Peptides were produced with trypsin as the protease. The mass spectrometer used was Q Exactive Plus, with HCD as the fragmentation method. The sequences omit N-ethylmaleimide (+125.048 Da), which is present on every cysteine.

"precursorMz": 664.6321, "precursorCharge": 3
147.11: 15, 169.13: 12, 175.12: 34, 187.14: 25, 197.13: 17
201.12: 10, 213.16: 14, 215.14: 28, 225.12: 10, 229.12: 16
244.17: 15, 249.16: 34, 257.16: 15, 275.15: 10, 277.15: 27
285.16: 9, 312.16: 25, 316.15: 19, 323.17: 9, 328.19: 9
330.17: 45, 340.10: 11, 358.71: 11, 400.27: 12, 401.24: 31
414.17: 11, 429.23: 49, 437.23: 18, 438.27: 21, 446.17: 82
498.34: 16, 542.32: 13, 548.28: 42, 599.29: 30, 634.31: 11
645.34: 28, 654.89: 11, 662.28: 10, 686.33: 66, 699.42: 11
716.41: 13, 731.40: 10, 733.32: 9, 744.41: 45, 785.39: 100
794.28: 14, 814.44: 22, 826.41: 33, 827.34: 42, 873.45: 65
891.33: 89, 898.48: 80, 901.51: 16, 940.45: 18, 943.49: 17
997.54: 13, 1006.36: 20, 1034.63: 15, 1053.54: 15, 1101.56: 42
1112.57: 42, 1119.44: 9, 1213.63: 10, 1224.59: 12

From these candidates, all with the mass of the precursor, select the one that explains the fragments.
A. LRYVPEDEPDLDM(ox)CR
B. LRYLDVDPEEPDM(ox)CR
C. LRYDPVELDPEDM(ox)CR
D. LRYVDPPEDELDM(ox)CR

Option C. Count the b and y ions that match: 4 for A, 4 for B, 13 for C and 2 for D.

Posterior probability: 0.99
Peak annotations: 175.12 y1, 312.16 DPV internal, 323.17 b5²⁺, 414.17 y6-CH4SO²⁺, 437.23 b7²⁺, 446.17 y6²⁺, 548.28 b4, 645.34 b5, 716.41 a6, 744.41 b6, 794.28 y5, 827.34 y6-CH4SO, 873.45 b7, 891.33 y6, 1006.36 y7, 1101.56 b9, 1119.44 y8